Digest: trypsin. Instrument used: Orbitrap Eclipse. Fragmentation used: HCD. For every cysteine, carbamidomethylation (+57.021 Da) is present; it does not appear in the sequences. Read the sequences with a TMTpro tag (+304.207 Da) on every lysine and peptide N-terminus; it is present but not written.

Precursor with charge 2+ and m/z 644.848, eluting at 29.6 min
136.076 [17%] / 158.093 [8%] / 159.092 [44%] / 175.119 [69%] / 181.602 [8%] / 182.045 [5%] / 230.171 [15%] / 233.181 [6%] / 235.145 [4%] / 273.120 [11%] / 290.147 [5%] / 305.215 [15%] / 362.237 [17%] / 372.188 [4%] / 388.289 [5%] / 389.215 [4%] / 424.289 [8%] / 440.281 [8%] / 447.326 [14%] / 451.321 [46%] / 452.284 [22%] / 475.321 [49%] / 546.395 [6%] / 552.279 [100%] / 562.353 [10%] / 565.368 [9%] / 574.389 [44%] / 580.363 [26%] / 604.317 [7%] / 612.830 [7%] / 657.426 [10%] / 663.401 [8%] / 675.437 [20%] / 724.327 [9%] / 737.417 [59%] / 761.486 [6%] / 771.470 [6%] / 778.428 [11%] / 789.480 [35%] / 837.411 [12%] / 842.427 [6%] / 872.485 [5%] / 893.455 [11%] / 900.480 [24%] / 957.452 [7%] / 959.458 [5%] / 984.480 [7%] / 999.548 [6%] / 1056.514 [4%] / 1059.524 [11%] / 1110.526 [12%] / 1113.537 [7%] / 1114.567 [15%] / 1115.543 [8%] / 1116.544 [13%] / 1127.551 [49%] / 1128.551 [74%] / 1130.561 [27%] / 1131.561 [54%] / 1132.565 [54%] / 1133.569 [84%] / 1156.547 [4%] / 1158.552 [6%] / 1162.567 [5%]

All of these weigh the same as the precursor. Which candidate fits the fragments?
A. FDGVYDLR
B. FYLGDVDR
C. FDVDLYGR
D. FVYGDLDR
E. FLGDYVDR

Pick E, FLGDYVDR. The number of matched b and y ions is 4 for A, 8 for B, 4 for C, 6 for D and 12 for E.

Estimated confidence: 99%
Fragment annotation:
* 175.12 = y1+
* 290.15 = y2+
* 389.22 = y3+
* 552.28 = y4+
* 724.33 = y6+
* 837.41 = y7+
* 452.28 = b1+
* 565.37 = b2+
* 737.42 = b4+
* 900.48 = b5+
* 999.55 = b6+
* 1114.57 = b7+
* 158.09 = y1-NH3+
* 273.12 = y2-NH3+
* 372.19 = y3-NH3+
* 424.29 = a1+
* 872.49 = a5+
* 136.08 = imm(Y)
* 305.22 = intact tag